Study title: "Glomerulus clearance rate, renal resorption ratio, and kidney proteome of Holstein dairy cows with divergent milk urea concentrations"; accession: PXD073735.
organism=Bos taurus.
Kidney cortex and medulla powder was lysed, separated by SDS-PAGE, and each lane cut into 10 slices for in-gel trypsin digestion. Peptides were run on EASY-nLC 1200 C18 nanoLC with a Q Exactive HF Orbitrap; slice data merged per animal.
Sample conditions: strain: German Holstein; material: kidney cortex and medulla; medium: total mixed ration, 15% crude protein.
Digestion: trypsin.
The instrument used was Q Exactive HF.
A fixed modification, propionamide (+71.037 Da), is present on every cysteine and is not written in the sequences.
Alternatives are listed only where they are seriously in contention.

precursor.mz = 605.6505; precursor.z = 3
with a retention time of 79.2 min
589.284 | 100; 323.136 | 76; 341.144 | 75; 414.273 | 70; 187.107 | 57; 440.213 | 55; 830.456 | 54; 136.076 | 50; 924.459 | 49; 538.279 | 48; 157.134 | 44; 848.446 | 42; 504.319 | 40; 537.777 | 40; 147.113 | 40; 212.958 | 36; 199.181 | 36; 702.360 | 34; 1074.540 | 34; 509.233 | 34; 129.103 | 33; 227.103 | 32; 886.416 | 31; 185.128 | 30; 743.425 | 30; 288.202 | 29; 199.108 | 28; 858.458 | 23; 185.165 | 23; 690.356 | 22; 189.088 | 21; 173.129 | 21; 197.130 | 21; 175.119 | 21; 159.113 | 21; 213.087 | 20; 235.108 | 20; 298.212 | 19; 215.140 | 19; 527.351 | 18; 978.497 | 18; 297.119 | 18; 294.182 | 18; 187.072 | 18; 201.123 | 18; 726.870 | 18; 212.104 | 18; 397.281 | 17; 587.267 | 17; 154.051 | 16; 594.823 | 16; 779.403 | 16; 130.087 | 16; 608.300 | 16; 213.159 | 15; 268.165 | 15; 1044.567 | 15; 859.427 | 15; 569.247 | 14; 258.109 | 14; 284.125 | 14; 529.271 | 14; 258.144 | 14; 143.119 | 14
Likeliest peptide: SEGALELADVSSELPGLK
Confidence: 99%
Next best: n/a
PTMs: none
Formula: C78H131N19O30
Calculated mass: 1813.9309 Da
Precursor error: -0.7 ppm
Bond coverage: 9 of 17
Species: Bos taurus
Stretches of unproven order: S1-E6, L7-A8, S12-E13, G16-L17
Peak assignments:
m/z 147.113: y_1
m/z 159.113: y_3 2+
m/z 414.273: y_4
m/z 527.351: y_5
m/z 743.425: y_7
m/z 830.456: y_8
m/z 1044.567: y_10
m/z 587.267: b_6
m/z 886.416: b_9
m/z 129.103: y_1-H2O
m/z 130.087: y_1-NH3
m/z 440.213: b_5-H2O
m/z 569.247: b_6-H2O
m/z 189.088: a_2
m/z 258.109: EGA internal
m/z 268.165: LPG internal